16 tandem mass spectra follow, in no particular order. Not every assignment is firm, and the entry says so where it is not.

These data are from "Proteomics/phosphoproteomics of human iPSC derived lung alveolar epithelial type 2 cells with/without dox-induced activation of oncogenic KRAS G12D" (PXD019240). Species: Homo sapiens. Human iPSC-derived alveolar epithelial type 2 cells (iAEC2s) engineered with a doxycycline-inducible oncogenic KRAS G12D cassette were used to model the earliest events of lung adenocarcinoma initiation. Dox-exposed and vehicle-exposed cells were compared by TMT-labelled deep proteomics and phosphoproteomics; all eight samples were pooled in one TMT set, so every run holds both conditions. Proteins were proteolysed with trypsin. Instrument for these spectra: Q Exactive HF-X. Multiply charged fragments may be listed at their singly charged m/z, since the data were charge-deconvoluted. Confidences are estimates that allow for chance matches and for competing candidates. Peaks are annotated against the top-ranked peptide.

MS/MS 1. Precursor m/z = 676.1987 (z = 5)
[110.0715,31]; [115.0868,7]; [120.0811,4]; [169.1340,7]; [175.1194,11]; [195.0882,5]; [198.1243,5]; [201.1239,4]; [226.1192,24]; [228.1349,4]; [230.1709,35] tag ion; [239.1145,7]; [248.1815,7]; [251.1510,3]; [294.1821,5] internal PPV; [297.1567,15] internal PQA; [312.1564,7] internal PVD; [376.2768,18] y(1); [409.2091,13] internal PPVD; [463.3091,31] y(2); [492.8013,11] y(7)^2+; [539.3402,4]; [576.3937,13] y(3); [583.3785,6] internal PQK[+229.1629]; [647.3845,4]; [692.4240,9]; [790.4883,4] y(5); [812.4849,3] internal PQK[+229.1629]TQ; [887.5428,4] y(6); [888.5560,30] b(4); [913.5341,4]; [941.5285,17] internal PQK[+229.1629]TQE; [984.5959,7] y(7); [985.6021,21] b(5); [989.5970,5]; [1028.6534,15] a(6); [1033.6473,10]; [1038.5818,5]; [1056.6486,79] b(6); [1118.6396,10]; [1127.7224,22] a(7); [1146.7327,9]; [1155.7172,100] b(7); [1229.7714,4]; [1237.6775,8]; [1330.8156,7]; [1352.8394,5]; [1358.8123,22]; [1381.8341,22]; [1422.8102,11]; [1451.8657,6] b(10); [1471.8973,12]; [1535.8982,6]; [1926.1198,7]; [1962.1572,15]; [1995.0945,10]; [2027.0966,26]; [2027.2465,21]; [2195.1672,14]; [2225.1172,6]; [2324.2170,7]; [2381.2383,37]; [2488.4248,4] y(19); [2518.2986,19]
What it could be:
#1 [+229.1629]-TK[+229.1629]AEPAVPQAPQK[+229.1629]TQEPPVDLSK[+229.1629] at M+1 | very high
Source protein: Myosin light chain 6B (MYL6B, P14649)
Location: 34-56
Organism: Homo sapiens

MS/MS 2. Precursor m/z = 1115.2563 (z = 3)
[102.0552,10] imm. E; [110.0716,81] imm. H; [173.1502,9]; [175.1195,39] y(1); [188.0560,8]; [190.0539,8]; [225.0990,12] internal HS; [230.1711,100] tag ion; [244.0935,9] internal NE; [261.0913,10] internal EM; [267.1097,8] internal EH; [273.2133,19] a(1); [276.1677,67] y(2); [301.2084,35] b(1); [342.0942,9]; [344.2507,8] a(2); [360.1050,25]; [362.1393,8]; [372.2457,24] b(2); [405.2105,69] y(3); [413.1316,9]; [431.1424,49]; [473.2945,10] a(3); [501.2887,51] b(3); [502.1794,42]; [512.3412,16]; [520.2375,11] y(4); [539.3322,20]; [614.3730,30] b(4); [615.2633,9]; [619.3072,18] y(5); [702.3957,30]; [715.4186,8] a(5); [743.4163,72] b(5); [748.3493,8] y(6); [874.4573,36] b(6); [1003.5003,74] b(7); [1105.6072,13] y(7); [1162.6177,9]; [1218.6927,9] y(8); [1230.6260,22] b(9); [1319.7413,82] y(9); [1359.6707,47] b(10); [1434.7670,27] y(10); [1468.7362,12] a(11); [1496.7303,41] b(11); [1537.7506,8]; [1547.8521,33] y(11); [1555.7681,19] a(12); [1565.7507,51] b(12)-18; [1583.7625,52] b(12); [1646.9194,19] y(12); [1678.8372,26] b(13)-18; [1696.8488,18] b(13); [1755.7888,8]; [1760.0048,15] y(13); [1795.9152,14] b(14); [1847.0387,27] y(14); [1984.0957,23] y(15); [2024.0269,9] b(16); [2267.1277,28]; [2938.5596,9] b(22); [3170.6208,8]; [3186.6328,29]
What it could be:
#1 [+229.1629]-AAELEMELNEHSLVIDTLK[+229.1629]EVDETR at M+1 | very high
Source protein: Prefoldin subunit 2 (PFDN2, Q9UHV9)
Location: 44-68
Organism: Homo sapiens

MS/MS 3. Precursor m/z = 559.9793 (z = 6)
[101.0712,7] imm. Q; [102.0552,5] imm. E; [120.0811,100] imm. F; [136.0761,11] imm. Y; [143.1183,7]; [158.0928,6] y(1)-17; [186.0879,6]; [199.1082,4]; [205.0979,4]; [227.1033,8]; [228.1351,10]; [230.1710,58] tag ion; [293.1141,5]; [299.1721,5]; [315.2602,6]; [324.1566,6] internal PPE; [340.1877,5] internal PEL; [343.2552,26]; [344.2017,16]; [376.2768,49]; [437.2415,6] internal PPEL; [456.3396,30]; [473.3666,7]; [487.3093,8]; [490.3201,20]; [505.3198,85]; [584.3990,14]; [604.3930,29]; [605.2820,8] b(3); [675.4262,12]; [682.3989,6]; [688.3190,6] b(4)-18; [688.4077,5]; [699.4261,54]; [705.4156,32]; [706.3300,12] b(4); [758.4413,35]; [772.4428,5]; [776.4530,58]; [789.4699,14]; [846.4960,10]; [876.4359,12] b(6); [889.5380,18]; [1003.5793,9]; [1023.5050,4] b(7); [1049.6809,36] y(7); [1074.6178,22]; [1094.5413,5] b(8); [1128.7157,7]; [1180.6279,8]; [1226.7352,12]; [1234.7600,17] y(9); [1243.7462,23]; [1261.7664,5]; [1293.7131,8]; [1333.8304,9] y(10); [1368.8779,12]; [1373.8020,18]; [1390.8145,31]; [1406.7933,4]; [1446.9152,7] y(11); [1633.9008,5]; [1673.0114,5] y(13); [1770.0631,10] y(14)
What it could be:
#1 [+229.1629]-DMETIGFAVYEVPPELVGQPAVHLK[+229.1629]R at M+1 | high
Source protein: Calpain-1 catalytic subunit (CAPN1, P07384)
Location: 437-462
Organism: Homo sapiens

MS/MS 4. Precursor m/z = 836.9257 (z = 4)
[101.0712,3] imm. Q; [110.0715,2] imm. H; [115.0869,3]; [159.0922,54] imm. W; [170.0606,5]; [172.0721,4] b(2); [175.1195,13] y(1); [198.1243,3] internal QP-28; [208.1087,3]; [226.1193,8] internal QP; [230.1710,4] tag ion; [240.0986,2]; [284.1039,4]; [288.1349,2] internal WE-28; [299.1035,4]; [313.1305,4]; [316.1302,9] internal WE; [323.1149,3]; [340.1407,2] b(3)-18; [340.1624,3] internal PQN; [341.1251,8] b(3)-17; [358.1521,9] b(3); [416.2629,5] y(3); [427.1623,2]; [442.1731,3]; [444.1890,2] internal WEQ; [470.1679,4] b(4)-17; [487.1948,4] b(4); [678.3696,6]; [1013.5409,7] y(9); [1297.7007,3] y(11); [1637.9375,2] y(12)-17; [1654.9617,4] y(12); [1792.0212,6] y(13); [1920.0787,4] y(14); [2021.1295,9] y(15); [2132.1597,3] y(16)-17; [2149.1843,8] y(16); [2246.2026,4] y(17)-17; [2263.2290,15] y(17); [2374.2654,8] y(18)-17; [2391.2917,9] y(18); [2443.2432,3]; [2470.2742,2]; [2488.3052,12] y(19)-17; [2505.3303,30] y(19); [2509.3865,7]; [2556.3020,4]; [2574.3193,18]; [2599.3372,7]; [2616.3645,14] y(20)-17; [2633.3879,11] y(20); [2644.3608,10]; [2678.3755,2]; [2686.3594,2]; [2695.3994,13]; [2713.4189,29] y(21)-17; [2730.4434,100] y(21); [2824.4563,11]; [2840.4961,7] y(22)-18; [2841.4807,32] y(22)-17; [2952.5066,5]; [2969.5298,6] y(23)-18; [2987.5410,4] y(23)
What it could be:
#1 GNWEQPQNQNQTQHK[+229.1629]QRPQATAEQIR | very high
Source protein: Ubiquitin-associated protein 2-like (UBAP2L, Q14157)
Location: 12-37
Organism: Homo sapiens

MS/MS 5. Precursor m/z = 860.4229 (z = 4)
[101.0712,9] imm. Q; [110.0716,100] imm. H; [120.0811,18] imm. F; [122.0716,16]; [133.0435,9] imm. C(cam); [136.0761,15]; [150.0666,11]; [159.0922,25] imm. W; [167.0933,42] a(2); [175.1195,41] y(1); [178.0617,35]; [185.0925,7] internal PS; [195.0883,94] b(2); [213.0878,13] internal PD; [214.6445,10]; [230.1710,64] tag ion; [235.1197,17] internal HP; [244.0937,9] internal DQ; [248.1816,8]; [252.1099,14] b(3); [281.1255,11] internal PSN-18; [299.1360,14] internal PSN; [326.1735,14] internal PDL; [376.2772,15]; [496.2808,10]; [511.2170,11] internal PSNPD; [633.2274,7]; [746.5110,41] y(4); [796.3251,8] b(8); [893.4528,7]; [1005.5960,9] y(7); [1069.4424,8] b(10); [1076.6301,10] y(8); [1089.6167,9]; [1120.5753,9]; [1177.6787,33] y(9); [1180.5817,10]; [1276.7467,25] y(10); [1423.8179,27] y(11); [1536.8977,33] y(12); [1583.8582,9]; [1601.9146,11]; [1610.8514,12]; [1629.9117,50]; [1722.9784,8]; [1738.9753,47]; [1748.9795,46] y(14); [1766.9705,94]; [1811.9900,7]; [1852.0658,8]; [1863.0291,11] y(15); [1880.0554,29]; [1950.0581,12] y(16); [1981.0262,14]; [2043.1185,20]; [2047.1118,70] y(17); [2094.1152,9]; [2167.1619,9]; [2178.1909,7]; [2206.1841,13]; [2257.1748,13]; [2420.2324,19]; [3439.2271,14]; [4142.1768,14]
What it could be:
#1 GHGDSVDQLC[+57.0215]WHPSNPDLFVTASGDK[+229.1629]TIR | very high
Source protein: THO complex subunit 3 (THOC3, Q96J01)
Location: 97-125
Organism: Homo sapiens

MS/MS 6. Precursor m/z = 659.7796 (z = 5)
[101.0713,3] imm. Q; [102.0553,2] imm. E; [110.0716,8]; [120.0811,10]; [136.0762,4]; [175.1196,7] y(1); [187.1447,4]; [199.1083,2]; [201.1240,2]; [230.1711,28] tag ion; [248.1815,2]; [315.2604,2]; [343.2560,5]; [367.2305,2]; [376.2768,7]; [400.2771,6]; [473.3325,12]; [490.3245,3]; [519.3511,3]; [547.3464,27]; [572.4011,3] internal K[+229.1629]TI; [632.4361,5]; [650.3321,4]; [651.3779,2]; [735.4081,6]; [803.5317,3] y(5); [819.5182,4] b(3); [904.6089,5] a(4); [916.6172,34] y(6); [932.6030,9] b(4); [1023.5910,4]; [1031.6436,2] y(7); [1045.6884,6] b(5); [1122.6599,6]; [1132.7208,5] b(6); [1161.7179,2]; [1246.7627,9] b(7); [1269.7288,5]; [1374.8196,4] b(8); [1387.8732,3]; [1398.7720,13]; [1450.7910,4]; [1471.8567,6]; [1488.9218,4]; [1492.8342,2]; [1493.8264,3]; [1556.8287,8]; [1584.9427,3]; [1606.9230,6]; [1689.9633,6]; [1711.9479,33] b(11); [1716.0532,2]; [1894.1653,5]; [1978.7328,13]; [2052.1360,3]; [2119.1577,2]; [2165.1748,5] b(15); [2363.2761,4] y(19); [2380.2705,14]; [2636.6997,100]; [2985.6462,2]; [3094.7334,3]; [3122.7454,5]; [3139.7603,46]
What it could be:
#1 [+229.1629]-MK[+229.1629]TILSNQTVDIPENVDITLK[+229.1629]GR with a sodium ion in place of a proton (+21.982 Da); the site is not settled | high
Source protein: Large ribosomal subunit protein uL6 (RPL9, P32969)
Location: 1-23
Organism: Homo sapiens

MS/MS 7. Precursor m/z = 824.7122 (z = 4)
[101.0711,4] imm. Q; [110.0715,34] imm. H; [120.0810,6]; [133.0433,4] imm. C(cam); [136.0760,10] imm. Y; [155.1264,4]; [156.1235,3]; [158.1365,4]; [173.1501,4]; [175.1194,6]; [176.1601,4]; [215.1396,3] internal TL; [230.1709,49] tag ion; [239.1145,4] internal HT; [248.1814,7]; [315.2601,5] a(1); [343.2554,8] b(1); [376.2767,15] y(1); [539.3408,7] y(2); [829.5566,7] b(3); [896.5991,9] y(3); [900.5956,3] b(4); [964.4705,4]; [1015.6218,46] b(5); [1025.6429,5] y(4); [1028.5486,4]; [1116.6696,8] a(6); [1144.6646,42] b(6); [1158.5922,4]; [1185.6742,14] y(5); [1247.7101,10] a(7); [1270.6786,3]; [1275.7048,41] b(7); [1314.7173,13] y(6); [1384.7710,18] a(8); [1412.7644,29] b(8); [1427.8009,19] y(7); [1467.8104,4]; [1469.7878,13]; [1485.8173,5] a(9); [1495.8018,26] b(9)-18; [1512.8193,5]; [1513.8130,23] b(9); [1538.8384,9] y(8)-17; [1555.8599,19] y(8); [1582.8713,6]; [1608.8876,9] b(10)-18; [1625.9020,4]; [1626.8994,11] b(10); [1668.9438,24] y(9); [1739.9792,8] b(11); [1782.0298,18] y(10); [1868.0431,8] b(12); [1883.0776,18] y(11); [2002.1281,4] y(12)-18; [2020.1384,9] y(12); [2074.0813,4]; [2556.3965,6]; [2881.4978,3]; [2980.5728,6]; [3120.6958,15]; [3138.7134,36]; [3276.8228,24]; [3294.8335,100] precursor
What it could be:
#1 [+229.1629]-LK[+229.1629]EADEMHTLLQLEC[+57.0215]EK[+229.1629]YK[+229.1629] at M+1 | very high
Source protein: Kinectin (KTN1, Q86UP2)
Location: 1122-1140
Organism: Homo sapiens

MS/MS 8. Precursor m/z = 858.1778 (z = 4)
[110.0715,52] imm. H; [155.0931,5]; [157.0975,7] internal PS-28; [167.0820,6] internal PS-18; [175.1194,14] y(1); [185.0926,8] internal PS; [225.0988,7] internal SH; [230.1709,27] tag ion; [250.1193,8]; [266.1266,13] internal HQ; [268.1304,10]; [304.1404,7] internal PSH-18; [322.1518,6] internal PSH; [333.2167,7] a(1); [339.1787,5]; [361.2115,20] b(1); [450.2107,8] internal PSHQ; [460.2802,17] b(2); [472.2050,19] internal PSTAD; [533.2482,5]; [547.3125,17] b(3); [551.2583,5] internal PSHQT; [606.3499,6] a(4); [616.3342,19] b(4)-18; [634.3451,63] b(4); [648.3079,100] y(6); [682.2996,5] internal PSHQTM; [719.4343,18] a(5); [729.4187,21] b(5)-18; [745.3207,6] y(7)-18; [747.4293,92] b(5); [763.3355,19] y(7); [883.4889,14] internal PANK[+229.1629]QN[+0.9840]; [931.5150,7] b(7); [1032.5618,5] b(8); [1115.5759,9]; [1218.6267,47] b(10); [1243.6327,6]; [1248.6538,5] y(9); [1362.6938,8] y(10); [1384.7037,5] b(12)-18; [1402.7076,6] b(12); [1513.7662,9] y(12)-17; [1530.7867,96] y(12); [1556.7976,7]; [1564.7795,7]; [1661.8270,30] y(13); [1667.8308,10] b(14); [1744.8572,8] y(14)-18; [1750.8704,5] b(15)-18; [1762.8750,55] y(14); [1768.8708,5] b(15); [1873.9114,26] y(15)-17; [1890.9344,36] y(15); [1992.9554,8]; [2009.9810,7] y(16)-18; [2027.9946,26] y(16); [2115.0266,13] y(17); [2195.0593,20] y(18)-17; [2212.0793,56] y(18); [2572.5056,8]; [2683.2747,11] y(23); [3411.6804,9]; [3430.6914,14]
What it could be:
#1 [+229.1629]-MVSSLPSTADPSHQTMPANK[+229.1629]QN[+0.9840]GSSNQR | very high
Source protein: SPATS2-like protein (SPATS2L, Q9NUQ6)
Location: 407-434
Organism: Homo sapiens

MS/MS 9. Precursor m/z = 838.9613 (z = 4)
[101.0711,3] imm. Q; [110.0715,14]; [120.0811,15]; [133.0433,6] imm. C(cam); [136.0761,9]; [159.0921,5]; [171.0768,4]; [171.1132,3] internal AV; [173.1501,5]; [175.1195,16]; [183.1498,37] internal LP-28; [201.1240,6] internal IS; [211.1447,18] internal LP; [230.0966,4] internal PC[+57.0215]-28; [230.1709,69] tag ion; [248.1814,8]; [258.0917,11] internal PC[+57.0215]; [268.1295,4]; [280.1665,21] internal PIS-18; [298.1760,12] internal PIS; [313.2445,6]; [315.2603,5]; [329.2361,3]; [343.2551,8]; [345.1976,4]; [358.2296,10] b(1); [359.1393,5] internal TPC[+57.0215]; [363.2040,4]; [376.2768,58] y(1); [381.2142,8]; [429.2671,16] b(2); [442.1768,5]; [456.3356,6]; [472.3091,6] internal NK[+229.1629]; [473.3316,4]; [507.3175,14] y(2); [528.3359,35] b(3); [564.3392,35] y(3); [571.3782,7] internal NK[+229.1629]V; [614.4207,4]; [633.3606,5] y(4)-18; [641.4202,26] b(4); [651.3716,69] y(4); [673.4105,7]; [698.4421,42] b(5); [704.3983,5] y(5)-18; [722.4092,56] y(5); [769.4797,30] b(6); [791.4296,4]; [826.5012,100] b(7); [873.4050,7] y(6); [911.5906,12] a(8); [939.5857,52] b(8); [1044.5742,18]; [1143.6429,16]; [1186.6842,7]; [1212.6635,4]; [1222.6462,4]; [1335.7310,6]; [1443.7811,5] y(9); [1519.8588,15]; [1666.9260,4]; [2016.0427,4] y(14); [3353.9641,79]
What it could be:
#1 [+229.1629]-QAVLGAGLPISTPC[+57.0215]TTINK[+229.1629]VC[+47.9847]ASGMK[+229.1629] | high
Source protein: Acetyl-CoA acetyltransferase, mitochondrial (ACAT1, P24752)
Location: 106-131
Organism: Homo sapiens

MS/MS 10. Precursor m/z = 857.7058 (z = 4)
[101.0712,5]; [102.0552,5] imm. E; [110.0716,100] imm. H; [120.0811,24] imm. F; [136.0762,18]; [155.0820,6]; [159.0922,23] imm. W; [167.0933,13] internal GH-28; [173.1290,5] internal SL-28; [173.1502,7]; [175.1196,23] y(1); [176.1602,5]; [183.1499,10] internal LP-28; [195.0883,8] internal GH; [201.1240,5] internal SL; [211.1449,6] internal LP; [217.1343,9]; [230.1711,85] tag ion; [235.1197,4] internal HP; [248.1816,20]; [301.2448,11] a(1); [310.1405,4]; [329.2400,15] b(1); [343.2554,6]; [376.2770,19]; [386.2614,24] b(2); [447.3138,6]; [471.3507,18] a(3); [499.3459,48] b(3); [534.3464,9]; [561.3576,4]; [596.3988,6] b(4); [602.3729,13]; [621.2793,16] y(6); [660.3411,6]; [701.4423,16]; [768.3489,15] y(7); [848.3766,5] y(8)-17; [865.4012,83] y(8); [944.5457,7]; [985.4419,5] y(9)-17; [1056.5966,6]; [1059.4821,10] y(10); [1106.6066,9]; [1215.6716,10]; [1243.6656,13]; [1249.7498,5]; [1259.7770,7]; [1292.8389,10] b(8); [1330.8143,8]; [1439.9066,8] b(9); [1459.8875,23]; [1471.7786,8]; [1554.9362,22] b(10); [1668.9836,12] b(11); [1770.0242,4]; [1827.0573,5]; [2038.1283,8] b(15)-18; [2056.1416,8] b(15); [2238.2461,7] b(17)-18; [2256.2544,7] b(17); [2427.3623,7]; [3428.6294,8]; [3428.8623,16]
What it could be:
#1 [+229.1629]-VGLPPLEK[+229.1629]FN[+0.9840]NWGGSLSLGHPFGATGC[+57.0215]R | high
#2 [+229.1629]-VGLPPLEK[+229.1629]FNN[+0.9840]WGGSLSLGHPFGATGC[+57.0215]R | very low
These differ only in where the modification sits.
Source protein: Trifunctional enzyme subunit beta, mitochondrial (HADHB, P55084)
Location: 409-436
Organism: Homo sapiens

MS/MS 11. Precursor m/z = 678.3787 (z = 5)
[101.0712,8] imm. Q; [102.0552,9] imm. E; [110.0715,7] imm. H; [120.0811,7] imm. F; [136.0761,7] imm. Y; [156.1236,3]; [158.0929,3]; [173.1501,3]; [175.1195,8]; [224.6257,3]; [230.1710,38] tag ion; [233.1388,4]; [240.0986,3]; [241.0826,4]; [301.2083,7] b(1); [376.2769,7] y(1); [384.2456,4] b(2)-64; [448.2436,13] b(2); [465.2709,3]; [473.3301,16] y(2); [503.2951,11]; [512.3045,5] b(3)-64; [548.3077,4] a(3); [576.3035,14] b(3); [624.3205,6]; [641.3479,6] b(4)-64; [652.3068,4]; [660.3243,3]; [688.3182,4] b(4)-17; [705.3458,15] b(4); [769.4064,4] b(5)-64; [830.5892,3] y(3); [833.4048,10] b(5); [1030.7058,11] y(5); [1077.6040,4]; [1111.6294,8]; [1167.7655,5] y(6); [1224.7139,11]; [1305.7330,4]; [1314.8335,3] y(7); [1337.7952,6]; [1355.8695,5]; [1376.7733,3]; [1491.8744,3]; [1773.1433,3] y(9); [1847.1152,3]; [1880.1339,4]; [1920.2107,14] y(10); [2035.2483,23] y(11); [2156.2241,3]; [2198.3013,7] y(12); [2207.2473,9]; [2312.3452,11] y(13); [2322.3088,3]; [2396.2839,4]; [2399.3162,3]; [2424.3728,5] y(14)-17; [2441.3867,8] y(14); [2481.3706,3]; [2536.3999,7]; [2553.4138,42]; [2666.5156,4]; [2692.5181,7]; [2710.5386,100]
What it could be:
#1 [+229.1629]-AM[+15.9949]QEQLENYDFTK[+229.1629]FHSLK[+229.1629]PK[+229.1629] at M+1 | very high
Source protein: EH domain-containing protein 4 (EHD4, Q9H223)
Location: 361-380
Organism: Homo sapiens

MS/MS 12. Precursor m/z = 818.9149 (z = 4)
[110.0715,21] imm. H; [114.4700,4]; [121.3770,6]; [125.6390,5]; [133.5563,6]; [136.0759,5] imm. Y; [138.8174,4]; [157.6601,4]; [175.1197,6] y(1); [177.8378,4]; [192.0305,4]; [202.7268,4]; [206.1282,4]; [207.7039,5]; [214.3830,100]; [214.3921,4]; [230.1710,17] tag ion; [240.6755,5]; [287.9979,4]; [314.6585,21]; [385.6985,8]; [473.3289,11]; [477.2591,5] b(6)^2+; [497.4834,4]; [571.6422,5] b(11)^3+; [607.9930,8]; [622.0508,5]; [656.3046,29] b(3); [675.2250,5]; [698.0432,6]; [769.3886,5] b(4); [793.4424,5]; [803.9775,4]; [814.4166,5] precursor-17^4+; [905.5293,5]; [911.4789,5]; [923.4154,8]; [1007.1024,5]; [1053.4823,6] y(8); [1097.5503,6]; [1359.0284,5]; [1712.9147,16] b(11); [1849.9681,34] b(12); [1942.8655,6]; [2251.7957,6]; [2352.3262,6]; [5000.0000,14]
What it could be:
#1 [+229.1629]-C[+57.0215]EHLLASAK[+229.1629]DEHLQQYQEVC[+57.0215]AQR at M+1 | high
Source protein: FK506-binding protein 15 (FKBP15, Q5T1M5)
Location: 809-831
Organism: Homo sapiens

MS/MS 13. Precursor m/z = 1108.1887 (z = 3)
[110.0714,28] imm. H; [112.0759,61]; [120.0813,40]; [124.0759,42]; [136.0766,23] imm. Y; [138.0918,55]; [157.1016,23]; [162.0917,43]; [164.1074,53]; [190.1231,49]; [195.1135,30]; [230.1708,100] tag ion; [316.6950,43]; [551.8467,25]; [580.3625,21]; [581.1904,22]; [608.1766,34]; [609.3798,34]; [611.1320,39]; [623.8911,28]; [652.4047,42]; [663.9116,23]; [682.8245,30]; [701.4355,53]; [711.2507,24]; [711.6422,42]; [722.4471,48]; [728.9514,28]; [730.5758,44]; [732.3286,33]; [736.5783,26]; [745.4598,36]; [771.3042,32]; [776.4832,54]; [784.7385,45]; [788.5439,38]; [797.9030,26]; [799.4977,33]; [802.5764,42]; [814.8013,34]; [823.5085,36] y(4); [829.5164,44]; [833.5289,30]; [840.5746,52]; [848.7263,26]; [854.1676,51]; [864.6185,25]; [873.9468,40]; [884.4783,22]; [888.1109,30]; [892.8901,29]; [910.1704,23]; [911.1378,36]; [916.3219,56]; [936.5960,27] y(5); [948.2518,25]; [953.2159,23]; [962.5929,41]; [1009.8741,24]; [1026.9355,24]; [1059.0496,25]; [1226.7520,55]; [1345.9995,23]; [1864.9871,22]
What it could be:
#1 [+229.1629]-SASAYC[+57.0215]NPSMQAEMHM[+15.9949]EQSLYRQK[+229.1629] at M+1 | very low
#2 [+229.1629]-SASAYC[+57.0215]NPSMQAEM[+15.9949]HMEQSLYRQK[+229.1629] at M+1 | very low
#3 [+229.1629]-SASAYC[+57.0215]NPSM[+15.9949]QAEMHMEQSLYRQK[+229.1629] at M+1 | very low
These differ only in where the modification sits.

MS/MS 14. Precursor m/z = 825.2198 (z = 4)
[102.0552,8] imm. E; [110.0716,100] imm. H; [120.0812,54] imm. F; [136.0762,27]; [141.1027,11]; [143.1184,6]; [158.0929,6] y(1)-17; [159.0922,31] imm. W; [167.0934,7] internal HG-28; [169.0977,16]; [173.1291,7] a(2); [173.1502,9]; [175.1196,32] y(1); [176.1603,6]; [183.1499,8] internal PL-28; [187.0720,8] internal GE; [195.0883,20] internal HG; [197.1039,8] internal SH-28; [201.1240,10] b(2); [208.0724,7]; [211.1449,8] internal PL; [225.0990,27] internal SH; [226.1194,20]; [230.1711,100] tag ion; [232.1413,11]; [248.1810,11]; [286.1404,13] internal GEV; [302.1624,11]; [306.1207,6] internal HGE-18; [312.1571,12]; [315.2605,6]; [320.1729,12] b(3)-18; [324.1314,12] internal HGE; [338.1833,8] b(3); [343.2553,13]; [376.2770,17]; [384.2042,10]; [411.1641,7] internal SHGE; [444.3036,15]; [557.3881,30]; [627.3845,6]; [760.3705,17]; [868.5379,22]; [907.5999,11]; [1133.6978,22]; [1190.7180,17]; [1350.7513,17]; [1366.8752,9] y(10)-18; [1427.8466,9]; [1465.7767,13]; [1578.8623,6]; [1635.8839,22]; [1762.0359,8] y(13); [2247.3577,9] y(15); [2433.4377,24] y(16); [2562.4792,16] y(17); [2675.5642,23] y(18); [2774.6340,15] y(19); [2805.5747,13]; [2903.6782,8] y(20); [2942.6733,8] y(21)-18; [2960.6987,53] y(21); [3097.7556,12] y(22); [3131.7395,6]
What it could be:
#1 ISHGEVLEWQK[+229.1629]TFEEK[+229.1629]LTPLLSVR | high
Source protein: Serrate RNA effector molecule homolog (SRRT, Q9BXP5)
Location: 654-677
Organism: Homo sapiens

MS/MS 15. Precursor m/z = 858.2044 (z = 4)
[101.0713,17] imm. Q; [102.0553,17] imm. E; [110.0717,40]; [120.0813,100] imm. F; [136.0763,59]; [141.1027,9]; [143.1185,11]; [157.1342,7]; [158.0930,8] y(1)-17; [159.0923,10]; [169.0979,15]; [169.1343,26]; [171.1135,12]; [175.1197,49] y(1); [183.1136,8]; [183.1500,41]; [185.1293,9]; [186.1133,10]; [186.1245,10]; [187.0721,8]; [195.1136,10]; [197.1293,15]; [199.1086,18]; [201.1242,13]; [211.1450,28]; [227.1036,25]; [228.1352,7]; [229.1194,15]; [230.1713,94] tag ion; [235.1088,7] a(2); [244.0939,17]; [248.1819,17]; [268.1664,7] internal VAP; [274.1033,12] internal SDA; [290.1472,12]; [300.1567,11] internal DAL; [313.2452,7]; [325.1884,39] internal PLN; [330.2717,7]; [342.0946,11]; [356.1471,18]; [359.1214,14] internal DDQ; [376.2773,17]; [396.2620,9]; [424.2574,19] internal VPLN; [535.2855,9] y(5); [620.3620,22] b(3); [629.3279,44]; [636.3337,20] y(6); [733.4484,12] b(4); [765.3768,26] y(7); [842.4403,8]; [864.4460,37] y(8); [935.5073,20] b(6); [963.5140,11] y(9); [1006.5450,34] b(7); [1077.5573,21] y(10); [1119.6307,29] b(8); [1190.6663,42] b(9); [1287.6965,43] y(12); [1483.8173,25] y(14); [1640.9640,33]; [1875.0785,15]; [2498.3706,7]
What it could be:
#1 DFK[+229.1629]LSDALAVEDDQVAPVPLNVVETSSSVR | very high
Source protein: Kinectin (KTN1, Q86UP2)
Location: 83-112
Organism: Homo sapiens

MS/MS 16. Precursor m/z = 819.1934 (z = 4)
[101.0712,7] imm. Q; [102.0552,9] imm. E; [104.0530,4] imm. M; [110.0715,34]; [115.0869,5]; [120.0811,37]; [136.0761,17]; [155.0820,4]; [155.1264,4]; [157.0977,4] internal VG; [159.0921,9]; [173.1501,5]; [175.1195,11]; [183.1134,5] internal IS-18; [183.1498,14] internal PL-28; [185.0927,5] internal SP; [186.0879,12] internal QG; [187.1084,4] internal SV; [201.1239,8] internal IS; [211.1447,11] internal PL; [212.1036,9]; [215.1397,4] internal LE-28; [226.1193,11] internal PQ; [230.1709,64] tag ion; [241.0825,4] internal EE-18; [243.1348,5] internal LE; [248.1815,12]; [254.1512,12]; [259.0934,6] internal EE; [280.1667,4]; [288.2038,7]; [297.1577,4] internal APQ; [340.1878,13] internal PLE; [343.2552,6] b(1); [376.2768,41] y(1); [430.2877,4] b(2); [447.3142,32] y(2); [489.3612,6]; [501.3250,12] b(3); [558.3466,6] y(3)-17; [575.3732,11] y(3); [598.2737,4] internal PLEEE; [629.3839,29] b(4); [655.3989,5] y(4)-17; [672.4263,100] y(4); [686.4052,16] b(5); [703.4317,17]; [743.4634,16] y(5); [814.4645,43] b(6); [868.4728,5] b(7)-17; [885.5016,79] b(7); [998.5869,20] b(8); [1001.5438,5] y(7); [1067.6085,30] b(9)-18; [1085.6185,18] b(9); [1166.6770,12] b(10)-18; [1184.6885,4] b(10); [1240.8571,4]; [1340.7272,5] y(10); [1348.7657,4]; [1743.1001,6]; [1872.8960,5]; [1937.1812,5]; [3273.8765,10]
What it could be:
#1 [+229.1629]-LSAQGQAISVVGSLSSMSPLEEEAPQAK[+229.1629] at M+1 | very high
Source protein: Symplekin (SYMPK, Q92797)
Location: 493-520
Organism: Homo sapiens